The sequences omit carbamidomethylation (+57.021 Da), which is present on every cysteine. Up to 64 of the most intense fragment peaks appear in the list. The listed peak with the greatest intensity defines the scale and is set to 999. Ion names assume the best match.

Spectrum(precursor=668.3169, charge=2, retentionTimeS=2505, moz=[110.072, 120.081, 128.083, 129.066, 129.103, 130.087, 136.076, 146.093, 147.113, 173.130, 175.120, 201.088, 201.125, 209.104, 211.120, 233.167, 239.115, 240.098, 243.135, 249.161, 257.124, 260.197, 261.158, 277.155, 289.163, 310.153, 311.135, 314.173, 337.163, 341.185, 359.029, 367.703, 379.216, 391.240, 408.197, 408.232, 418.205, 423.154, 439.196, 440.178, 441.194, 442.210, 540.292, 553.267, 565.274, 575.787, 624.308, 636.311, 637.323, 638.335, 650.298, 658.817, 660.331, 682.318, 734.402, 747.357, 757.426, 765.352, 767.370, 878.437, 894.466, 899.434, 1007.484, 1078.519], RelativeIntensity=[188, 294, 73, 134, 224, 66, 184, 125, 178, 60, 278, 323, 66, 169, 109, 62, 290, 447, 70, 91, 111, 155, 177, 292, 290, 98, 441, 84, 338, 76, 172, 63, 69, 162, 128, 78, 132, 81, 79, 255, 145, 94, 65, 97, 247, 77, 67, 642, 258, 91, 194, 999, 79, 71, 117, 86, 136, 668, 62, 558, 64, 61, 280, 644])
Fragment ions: 175.120 is y1, 289.163 is y2, 418.205 is y3, 565.274 is y4, 636.311 is y5, 765.352 is y6, 878.437 is y7, 1007.484 is y8, 1078.519 is y9, 257.124 is b2, 239.115 is b2-H2O, 240.098 is b2-NH3, 310.153 is b3-H2O, 311.135 is b3-NH3, 439.196 is b4-H2O, 440.178 is b4-NH3, 553.267 is b5-NH3, 899.434 is b8-H2O, 658.817 is p-H2O^2, 201.088 is int(AE), 243.135 is int(EL), 314.173 is int(AEL), 120.081 is F immonium
Top hit: QQAELEAFENR isolated at M+1 - 90%
Modified residues: none | Molecular formula: C56H87N17O21 | Intensity explained: 59% | Protein match: NF-X1-type zinc finger protein NFXL1 (NFXL1, Q6ZNB6) | Observed mass: 1334.619 Da (M+1 peak)

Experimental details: This sample is of Homo sapiens origin. Digestion was done with trypsin. Fragmentation mode: HCD.